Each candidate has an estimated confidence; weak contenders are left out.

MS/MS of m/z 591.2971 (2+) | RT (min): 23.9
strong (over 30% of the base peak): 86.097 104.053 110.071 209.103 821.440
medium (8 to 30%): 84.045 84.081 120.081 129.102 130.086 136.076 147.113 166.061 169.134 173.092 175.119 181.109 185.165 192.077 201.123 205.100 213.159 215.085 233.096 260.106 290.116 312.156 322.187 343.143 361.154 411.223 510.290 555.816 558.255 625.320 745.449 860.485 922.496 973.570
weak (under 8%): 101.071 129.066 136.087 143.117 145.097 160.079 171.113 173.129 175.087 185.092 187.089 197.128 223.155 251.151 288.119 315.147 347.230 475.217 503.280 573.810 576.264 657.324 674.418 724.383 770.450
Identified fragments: 147.11 (y1 +K); 347.23 (y3 +TV); 510.29 (y4 +Y); 625.32 (y5 +D); 724.38 (y6 +V); 821.44 (y7 +P); 411.22 (y7^2); 922.50 (y8 +T); 129.07 (b2 +AG); 260.11 (b3 +M); 361.15 (b4 +T); 129.10 (y1-H2O); 130.09 (y1-NH3); 343.14 (b4-H2O); 101.07 (a2); 290.12 (internal GMT); 312.16 (internal PVD); 475.22 (internal PVDY); 576.26 (internal PVDYT); 84.08 (immonium K-NH3); 104.05 (immonium M); 136.08 (immonium Y)
Proposed peptides:
- AGMTPVDYTVK (confidence 99%)
PTMs: none
Molecular formula: C52H84N12O17S
Calculated mass: 1180.5798 Da
Share of listed intensity explained: 42%
Backbone bonds with an ion: 8 of 10
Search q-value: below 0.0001

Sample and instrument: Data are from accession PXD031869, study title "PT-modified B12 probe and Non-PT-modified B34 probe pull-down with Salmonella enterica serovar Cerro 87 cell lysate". Sampled organism(s): Salmonella enterica subsp. enterica serovar Cerro. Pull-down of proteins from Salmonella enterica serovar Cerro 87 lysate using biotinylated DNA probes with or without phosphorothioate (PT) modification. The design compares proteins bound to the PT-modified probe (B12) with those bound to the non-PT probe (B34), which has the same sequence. Streptavidin bead pull-down with biotinylated DNA probes, SDS-PAGE, in-gel trypsin digestion, Strata X desalting, nano-LC C18 (44 min gradient), Q Exactive HCD MS/MS, Mascot search. The sample: strain: Cerro 87; material: cell lysate pull-down; medium: LB; treatment: PT-modified DNA probe B12 pull-down. The proteins underwent trypsin digestion. Spectrometer: Q Exactive.